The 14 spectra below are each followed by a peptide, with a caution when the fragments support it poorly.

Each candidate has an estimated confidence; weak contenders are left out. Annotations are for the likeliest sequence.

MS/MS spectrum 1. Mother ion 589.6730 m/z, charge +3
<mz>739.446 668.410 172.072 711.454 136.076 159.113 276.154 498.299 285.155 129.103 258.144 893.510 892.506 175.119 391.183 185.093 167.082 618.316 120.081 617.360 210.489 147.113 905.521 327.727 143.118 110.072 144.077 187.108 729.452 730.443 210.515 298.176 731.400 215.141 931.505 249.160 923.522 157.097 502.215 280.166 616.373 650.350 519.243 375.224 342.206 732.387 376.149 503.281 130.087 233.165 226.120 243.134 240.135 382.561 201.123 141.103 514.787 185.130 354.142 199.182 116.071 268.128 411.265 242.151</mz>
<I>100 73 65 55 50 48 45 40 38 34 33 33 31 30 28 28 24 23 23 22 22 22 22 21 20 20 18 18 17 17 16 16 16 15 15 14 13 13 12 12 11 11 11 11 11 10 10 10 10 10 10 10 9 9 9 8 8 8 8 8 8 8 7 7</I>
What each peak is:
  147.113 y1 +K
  276.154 y2 +E
  391.183 y3 +N(+0.98)
  519.243 y4 +Q
  618.316 y5 +V
  731.400 y6 +I
  931.505 y8 +SI
  514.787 y9^2+ +P
  498.299 b4
  668.410 b6 +LG
  739.446 b7 +A
  923.522 b9 +PS
  129.103 y1-H2O
  130.087 y1-NH3
  258.144 y2-H2O
  502.215 y4-NH3
  905.521 b9-H2O
  616.373 b12-NH3^2+
  711.454 a7
  226.120 int GAP
  242.151 int LGA
  280.166 int PSI-H2O
  298.176 int PSI
Possible identities: {"RLLDLGAPSIIVQN(+0.98)EK": "confident"}
Mass error: +1.9 ppm

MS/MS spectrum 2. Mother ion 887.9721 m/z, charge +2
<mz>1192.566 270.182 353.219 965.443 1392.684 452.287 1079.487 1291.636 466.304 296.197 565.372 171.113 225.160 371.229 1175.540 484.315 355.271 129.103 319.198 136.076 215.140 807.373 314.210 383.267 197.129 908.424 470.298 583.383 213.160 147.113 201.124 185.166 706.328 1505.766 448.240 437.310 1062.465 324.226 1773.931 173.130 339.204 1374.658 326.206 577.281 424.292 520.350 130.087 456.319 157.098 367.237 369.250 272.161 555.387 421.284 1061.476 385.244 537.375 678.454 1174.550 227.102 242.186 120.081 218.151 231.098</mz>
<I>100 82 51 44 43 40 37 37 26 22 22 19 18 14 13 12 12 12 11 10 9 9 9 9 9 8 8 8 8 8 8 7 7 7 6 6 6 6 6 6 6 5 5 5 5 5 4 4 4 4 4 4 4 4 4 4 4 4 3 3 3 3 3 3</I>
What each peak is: none
Possible identities: unassigned

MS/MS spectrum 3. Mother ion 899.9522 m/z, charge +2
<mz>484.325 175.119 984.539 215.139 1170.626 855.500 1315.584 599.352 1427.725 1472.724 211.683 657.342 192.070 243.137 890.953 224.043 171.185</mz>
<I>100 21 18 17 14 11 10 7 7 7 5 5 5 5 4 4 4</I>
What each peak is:
  175.119 y1 +R
  484.325 y4 +PLV
  599.352 y5 +D
  855.500 y7 +QK
  984.539 y8 +E
  1170.626 y9 +W
  657.342 y10^2+ +E(+14.02)
  1427.725 y11 +N
  243.137 b2 +EI
  1315.584 b10
  215.139 a2
  890.953 precursor-H2O^2+
Possible identities: {"EIENE(+14.02)WEQKDPLVR": "probable"}
Mass error: +0.1 ppm

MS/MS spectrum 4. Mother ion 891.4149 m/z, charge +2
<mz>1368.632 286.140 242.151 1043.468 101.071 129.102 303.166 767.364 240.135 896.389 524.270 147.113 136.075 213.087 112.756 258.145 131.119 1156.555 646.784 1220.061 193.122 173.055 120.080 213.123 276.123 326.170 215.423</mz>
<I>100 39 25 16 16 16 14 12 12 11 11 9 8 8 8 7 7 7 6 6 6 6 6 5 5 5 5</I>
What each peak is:
  147.113 y1 +K
  524.270 y4 +YE(+14.02)A
  767.364 y6 +NE
  896.389 y7 +E
  1043.468 y8 +F
  1156.555 y9 +L
  1368.632 y11 +PD
  173.055 b2 +GD
  286.140 b3 +I
  129.102 y1-H2O
  258.145 a3
  213.087 int PD
  242.151 int IQ
  326.170 int PDL
  101.071 imm(Q)
  120.080 imm(F)
  136.075 imm(Y)
Possible identities: {"GDIQPDLFENEYE(+14.02)AK": "likely"}

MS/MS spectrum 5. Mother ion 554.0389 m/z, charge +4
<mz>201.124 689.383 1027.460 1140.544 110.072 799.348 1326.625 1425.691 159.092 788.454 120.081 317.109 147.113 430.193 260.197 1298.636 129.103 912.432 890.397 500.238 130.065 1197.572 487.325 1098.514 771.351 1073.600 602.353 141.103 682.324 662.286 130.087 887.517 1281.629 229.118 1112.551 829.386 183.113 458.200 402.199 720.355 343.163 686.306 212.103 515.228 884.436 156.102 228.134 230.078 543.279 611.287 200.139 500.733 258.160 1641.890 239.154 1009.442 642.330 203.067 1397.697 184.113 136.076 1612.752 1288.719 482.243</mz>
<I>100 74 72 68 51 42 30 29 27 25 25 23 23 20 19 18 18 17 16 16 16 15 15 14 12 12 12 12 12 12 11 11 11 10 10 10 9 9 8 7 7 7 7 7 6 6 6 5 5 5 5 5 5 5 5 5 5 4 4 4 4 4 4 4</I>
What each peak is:
  147.113 y1 +K
  260.197 y2 +L
  487.325 y4 +NL
  602.353 y5 +D
  689.383 y6 +S
  788.454 y7 +V
  887.517 y8 +V
  1073.600 y9 +W
  229.118 b2 +DL
  686.306 b6
  890.397 b8 +GF
  1027.460 b9 +H
  1140.544 b10 +L
  1326.625 b11 +W
  1425.691 b12 +V
  129.103 y1-H2O
  130.087 y1-NH3
  1009.442 b9-H2O
  912.432 b16-NH3^2+
  201.124 a2
  1112.551 a10
  1298.636 a11
  1397.697 a12
  200.139 int NL-CO
  203.067 int SD
  228.134 int NL
  230.078 int DN
  317.109 int SDN
  343.163 int DNL
  430.193 int SDNL
  458.200 int DRAN(+0.98)
  110.072 imm(H)
  120.081 imm(F)
  159.092 imm(W)
Possible identities: {"DLDRAN(+0.98)GFHLWVVSDNLLK": "probable"}
Mass error: -0.5 ppm

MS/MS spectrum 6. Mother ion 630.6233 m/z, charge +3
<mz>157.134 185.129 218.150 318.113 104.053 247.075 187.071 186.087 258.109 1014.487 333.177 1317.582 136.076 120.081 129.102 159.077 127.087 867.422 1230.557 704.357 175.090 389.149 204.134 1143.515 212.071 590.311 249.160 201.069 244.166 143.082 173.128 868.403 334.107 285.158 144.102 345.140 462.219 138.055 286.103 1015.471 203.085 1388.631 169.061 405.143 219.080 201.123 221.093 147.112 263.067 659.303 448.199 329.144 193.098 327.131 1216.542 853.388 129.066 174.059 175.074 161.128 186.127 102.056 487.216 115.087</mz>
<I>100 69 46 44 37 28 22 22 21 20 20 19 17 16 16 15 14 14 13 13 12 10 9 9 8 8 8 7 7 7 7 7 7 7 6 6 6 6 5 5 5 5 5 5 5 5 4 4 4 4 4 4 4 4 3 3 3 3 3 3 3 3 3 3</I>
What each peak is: none
Possible identities: unknown

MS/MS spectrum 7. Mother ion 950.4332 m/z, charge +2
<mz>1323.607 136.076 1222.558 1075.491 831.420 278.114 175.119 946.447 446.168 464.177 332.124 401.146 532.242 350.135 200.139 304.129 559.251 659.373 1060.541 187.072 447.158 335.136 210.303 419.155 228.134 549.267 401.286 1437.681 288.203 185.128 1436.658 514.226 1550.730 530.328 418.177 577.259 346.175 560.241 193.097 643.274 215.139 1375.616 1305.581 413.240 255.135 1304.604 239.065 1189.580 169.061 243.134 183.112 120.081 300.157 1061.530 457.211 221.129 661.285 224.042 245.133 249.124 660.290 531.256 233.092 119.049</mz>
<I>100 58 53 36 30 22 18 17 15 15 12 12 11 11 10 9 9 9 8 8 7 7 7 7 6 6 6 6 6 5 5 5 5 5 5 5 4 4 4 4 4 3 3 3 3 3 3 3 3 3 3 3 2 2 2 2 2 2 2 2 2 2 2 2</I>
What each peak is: none
Possible identities: no confident match

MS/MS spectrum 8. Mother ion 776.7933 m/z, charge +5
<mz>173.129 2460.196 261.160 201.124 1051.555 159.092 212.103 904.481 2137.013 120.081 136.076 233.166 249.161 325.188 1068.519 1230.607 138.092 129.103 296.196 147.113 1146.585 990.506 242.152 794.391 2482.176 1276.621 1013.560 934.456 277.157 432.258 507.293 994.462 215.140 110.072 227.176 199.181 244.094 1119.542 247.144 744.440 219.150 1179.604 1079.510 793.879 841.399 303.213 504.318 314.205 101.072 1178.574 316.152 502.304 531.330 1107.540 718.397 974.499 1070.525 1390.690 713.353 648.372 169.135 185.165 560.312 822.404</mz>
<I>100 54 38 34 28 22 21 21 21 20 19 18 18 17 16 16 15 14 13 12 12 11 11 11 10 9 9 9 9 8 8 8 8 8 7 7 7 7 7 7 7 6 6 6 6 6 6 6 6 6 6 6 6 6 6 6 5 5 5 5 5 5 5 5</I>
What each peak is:
  147.113 y1 +K
  303.213 y2 +R
  531.330 y4 +EV
  744.440 y6 +NV
  974.499 y8 +DD
  793.879 y14^2+
  1068.519 y19^2+
  2460.196 y22 +PNI
  1230.607 y22^2+
  201.124 b2 +TV
  994.462 b9
  1107.540 b10 +L
  129.103 y1-H2O
  173.129 a2
  296.196 int VPV
  314.205 int LLS
  316.152 int ESV
  325.188 int IPN
  110.072 imm(H)
Possible identities: {"TVEAELDTILLSIPNIPHESVPVGETEDDNVEVRK plus a sodium ion in place of a proton (+21.982 Da), site not determined": "possible"}

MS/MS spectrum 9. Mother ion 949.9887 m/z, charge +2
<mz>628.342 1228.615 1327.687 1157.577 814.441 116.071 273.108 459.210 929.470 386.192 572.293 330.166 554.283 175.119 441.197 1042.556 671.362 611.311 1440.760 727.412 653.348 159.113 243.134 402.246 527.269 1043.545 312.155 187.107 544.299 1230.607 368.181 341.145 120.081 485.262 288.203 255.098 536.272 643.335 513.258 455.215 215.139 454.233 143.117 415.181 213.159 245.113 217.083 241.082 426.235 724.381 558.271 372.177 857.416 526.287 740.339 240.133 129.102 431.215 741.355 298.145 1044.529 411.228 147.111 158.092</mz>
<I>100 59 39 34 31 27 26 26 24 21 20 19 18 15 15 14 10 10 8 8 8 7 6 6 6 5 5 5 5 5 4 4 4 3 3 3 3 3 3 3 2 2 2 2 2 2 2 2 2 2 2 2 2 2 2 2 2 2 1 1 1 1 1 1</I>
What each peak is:
  175.119 y1 +R
  288.203 y2 +I
  402.246 y3 +N
  628.342 y5 +PE
  727.412 y6 +V
  814.441 y7 +S
  929.470 y8 +D
  1042.556 y9 +L
  1157.577 y10 +D
  1228.615 y11 +A
  1327.687 y12 +V
  1440.760 y13 +L
  187.107 b2 +SV
  330.166 b3 +E(+14.02)
  459.210 b4 +E
  572.293 b5 +L
  671.362 b6 +V
  158.092 y1-NH3
  611.311 y5-NH3
  312.155 b3-H2O
  441.197 b4-H2O
  554.283 b5-H2O
  653.348 b6-H2O
  724.381 b7-H2O
  159.113 a2
  431.215 a4
  544.299 a5
  213.159 int LV
  215.139 int VE(+14.02)-CO
  243.134 int VE(+14.02)
  245.113 int E(+14.02)E-CO
  255.098 int E(+14.02)E-H2O
  273.108 int E(+14.02)E
  341.145 int PEN
  368.181 int E(+14.02)EL-H2O
  372.177 int VE(+14.02)E
  386.192 int E(+14.02)EL
  415.181 int ADLD
  454.233 int PENI
  485.262 int VE(+14.02)EL
Possible identities: {"SVE(+14.02)ELVADLDSVPENIR": "probable"}
Mass error: -0.2 ppm

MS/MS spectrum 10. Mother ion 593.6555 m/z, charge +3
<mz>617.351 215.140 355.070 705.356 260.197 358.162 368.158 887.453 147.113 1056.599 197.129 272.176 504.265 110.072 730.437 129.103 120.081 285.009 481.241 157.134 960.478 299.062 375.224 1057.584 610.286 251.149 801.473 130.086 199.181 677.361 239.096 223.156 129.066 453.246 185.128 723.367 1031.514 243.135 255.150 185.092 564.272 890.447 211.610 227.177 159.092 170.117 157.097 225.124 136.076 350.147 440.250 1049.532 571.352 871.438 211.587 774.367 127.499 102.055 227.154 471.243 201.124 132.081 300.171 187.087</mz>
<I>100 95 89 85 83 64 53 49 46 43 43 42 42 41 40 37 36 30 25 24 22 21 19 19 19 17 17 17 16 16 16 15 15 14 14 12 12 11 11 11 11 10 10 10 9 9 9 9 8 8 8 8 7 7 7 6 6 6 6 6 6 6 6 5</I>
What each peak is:
  147.113 y1 +K
  260.197 y2 +I
  375.224 y3 +D
  504.265 y4 +E
  617.351 y5 +I
  730.437 y6 +L
  801.473 y7 +A
  1056.599 y10 +PSA
  243.135 b2 +EI
  610.286 b5 +SE(+14.02)H
  723.367 b6 +I
  1049.532 b10
  129.103 y1-H2O
  130.086 y1-NH3
  300.171 y5-H2O^2+
  225.124 b2-H2O
  705.356 b6-H2O
  960.478 b9-H2O
  1031.514 b10-H2O
  102.055 a1
  215.140 a2
  157.097 int PS-CO
  157.134 int AL-CO
  185.092 int PS
  185.128 int AL
  199.181 int LI-CO
  201.124 int IS
  223.156 int HI-CO
  227.177 int LI
  251.149 int HI
  350.147 int SE(+14.02)H-H2O
  358.162 int IED
  368.158 int SE(+14.02)H
  440.250 int PSAAL
  471.243 int LIED
  481.241 int ISE(+14.02)H
  110.072 imm(H)
Possible identities: {"EISE(+14.02)HIPSAALIEDIK": "likely"}

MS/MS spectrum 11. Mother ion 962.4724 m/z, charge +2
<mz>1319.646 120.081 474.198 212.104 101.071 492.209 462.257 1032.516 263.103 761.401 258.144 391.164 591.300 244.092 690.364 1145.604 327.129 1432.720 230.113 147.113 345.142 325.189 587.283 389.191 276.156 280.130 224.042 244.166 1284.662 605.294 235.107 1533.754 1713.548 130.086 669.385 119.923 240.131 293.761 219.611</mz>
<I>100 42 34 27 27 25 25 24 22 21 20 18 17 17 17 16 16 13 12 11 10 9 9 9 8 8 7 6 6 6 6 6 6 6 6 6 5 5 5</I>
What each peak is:
  147.113 y1 +K
  276.156 y2 +E
  462.257 y4 +SV
  591.300 y5 +E
  690.364 y6 +V
  761.401 y7 +A
  1032.516 y9 +E[+14.0157]Q
  1145.604 y10 +L
  1319.646 y11 +C[+71.0371]
  1432.720 y12 +I
  1533.754 y13 +T
  263.103 b2 +FD
  391.164 b3 +Q
  492.209 b4 +T
  605.294 b5 +I
  130.086 y1-NH3
  258.144 y2-H2O
  474.198 b4-H2O
  587.283 b5-H2O
  235.107 a2
  212.104 int QT-H2O
  230.113 int QT
  244.092 int DQ
  327.129 int DQT-H2O
  345.142 int DQT
  101.071 imm(Q)
  120.081 imm(F)
Possible identities: {"FDQTIC[+71.0371]LE[+14.0157]QAVESVEK": "possible"}

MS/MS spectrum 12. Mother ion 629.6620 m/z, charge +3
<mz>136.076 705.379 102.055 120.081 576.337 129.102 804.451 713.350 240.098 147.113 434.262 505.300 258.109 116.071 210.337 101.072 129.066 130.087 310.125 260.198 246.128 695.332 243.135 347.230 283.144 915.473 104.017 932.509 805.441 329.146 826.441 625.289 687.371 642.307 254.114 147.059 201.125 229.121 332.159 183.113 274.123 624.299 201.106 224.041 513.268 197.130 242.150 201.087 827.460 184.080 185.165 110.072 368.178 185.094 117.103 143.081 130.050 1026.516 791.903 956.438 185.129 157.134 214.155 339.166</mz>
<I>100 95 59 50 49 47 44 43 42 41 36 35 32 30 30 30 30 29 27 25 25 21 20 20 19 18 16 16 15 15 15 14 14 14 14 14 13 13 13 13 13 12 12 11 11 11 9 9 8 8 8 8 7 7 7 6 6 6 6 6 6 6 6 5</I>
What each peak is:
  147.113 y1 +K
  260.198 y2 +L
  347.230 y3 +S
  434.262 y4 +S
  505.300 y5 +A
  576.337 y6 +A
  705.379 y7 +E
  804.451 y8 +V
  932.509 y9 +Q
  242.150 b2 +QL
  513.268 b4 +E(+14.02)Q
  642.307 b5 +E
  713.350 b6 +A
  826.441 b7 +L
  129.102 y1-H2O
  130.087 y1-NH3
  687.371 y7-H2O
  915.473 y9-NH3
  368.178 b3-NH3
  624.299 b5-H2O
  625.289 b5-NH3
  695.332 b6-H2O
  101.072 a1
  214.155 a2
  143.081 int AA
  157.134 int AL-CO
  183.113 int SL-H2O
  185.129 int AL
  201.087 int EA
  201.125 int SL
  229.121 int VE
  240.098 int QE-H2O
  243.135 int LE
  258.109 int QE
  329.146 int QEA
  102.055 imm(E)
Possible identities: {"QLE(+14.02)QEALEQVEAASSLK": "probable"}
Mass error: +0.5 ppm

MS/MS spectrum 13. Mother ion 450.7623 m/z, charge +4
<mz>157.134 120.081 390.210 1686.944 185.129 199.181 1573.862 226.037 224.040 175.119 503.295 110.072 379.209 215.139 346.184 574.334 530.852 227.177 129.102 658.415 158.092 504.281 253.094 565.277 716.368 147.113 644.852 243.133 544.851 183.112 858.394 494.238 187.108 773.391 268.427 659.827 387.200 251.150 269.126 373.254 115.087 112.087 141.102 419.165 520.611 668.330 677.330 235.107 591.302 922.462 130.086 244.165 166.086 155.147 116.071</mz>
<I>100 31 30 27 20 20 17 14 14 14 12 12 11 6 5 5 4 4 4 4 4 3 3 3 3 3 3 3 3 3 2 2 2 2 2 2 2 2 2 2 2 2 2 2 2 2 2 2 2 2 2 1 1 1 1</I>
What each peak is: none
Possible identities: none found

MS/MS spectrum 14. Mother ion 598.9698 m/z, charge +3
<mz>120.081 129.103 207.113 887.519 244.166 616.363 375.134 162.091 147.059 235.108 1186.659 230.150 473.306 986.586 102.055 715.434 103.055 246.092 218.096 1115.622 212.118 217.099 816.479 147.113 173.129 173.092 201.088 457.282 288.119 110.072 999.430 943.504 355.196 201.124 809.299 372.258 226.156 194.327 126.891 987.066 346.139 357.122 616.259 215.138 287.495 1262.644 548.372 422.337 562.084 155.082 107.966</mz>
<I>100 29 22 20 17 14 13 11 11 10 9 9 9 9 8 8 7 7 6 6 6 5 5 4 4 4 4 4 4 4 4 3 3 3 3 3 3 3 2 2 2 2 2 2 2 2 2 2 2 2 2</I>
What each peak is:
  147.113 y1 +K
  244.166 y2 +P
  372.258 y3 +K
  473.306 y4 +T
  616.363 y5 +E[+14.0157]
  715.434 y6 +V
  816.479 y7 +T
  887.519 y8 +A
  986.586 y9 +V
  1115.622 y10 +E
  1186.659 y11 +A
  235.108 b2 +FS
  809.299 b7
  129.103 y1-H2O
  217.099 b2-H2O
  346.139 b3-H2O
  207.113 a2
  155.082 int AT-H2O
  173.092 int AT
  173.129 int TV-CO
  201.088 int EA
  201.124 int TV
  218.096 int AC[+71.0371]-CO
  230.150 int TK
  246.092 int AC[+71.0371]
  288.119 int SEA
  357.122 int EAC[+71.0371]-H2O
  375.134 int EAC[+71.0371]
  102.055 imm(E)
  120.081 imm(F)
Possible identities: {"FSEAC[+71.0371]AEVATVE[+14.0157]TKPK": "possible"}

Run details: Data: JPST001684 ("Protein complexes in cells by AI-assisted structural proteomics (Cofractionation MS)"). Derived from Bacillus subtilis subsp. subtilis str. 168. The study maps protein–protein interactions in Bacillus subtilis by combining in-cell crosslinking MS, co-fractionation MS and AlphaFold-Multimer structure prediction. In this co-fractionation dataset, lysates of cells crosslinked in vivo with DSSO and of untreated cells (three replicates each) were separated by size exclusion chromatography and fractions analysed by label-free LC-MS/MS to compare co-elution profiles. Proteolytic enzyme: trypsin. Which instrument? Q Exactive.